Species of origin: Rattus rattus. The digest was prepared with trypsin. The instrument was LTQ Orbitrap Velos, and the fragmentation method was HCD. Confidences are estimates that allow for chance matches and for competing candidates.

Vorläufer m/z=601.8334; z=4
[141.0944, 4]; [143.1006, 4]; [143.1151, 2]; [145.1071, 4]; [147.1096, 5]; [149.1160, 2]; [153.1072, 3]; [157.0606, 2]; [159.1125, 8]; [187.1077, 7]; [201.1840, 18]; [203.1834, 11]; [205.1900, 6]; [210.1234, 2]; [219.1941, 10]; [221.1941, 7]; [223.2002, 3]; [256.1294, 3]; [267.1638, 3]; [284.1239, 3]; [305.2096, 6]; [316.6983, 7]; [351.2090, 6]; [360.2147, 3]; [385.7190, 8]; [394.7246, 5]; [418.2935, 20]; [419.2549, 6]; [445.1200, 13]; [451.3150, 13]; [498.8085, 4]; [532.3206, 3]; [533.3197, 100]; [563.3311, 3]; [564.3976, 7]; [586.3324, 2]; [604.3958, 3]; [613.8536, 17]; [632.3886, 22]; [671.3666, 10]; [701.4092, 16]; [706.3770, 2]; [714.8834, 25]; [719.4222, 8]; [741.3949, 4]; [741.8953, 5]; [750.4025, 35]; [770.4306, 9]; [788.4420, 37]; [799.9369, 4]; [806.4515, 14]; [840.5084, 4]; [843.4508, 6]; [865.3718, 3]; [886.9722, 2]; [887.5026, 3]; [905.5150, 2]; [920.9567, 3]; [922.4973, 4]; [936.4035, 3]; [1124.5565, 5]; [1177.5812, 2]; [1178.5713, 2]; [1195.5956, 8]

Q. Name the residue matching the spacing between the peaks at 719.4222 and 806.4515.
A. Difference 87.0293, in line with serine (S) (residue mass 87.0320).

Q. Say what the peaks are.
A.
* 159.1125 = internal VS-CO
* 187.1077 = internal VS
* 305.2096 = cleaved tag
* 418.2935 = b1
* 451.3150 = y1
* 498.8085 = y5(2+)
* 533.3197 = b2
* 563.3311 = y6(2+)
* 564.3976 = y2
* 604.3958 = a3
* 613.8536 = y7(2+)
* 632.3886 = b3
* 671.3666 = y8(2+)
* 701.4092 = b4-H2O
* 706.3770 = y9-NH3(2+)
* 714.8834 = y9(2+)
* 719.4222 = b4
* 741.3949 = y10-H2O(2+)
* 741.8953 = y10-NH3(2+)
* 750.4025 = y10(2+)
* 788.4420 = b5-H2O
* 799.9369 = y11(2+)
* 806.4515 = b5
* 840.5084 = y4
* 843.4508 = y12(2+)
* 886.9722 = y13(2+)
* 887.5026 = b6-H2O
* 905.5150 = b6
* 920.9567 = b14(2+)

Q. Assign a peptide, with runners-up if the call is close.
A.
1) [iTRAQ8plex]-LDVSSVASDTERFELK[iTRAQ8plex], 0.99

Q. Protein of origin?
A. Lipopolysaccharide-responsive and beige-like anchor protein (Lrba, A0A0G2JYR4, Rattus norvegicus), residues 1265 to 1280.

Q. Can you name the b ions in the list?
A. b1, b2, b3, b4, b5, b6 and b14.